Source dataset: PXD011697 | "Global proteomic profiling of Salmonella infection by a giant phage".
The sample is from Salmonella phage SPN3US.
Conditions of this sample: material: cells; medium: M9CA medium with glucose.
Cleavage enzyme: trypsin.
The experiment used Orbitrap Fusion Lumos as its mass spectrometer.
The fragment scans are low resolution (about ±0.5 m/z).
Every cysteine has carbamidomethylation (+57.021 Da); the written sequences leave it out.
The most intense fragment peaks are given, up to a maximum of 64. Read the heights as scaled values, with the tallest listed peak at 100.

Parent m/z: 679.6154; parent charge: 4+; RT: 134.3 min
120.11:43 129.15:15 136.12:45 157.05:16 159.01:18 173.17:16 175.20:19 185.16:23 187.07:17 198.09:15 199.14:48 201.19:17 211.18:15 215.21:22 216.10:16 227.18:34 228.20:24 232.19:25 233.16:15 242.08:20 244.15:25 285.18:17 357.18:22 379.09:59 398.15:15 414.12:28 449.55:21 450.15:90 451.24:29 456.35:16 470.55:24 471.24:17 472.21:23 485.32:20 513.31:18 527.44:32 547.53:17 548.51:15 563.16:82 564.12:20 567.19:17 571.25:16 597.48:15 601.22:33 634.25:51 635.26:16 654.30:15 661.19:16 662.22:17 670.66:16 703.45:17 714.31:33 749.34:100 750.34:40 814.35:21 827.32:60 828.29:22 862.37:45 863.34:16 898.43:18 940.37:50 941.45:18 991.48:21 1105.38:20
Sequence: ILPM[Oxidation]VQEILAASGASLNEIDALAFGR
Posterior probability: 0.99
Modified residues: oxidation on M4; Explained intensity: 51%; Bonds covered: 12 of 25; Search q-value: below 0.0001; Observed mass: 2714.432 Da
Explained peaks:
m/z 120.11: imm. F
m/z 157.05: y1-18
m/z 199.14: a2
m/z 227.18: b2
m/z 379.09: y3
m/z 450.15: y4
m/z 451.24: y4 13C
m/z 471.24: b4
m/z 563.16: y5
m/z 564.12: y5 13C
m/z 634.25: y6
m/z 635.26: y6 13C
m/z 749.34: y7
m/z 750.34: y7 13C
m/z 827.32: b7
m/z 828.29: b7 13C
m/z 862.37: y8
m/z 863.34: y8 13C
m/z 940.37: b8
m/z 941.45: b8 13C
m/z 991.48: y9
m/z 1105.38: y10